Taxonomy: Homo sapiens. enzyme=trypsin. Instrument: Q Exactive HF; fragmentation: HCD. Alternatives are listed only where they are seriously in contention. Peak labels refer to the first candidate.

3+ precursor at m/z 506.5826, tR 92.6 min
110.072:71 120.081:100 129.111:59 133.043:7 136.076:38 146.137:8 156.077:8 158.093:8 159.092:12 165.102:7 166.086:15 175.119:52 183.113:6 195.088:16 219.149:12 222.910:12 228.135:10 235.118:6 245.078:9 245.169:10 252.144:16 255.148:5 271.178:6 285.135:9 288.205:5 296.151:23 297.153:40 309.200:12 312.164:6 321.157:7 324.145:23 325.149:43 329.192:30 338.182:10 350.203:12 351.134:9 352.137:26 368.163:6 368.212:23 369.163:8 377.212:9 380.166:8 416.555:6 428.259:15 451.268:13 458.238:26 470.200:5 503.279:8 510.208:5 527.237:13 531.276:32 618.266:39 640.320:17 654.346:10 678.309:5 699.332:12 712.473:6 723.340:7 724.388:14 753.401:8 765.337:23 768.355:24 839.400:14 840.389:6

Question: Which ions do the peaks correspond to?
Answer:
120.081	immonium F
110.072	immonium H
175.119	y1
618.266	y5
329.192	y3
458.238	y4
765.337	y6
640.320	b5
527.237	b4
377.212	b6(2+)
158.093	y1-NH3
753.401	b6
380.166	b3
165.102	y3(2+)
133.043	immonium C(cam)
312.164	y3-NH3
255.148	y2-NH3
510.208	b4-NH3

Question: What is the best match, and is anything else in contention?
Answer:
1) NQHFLLFC(cam)EGPR (99%)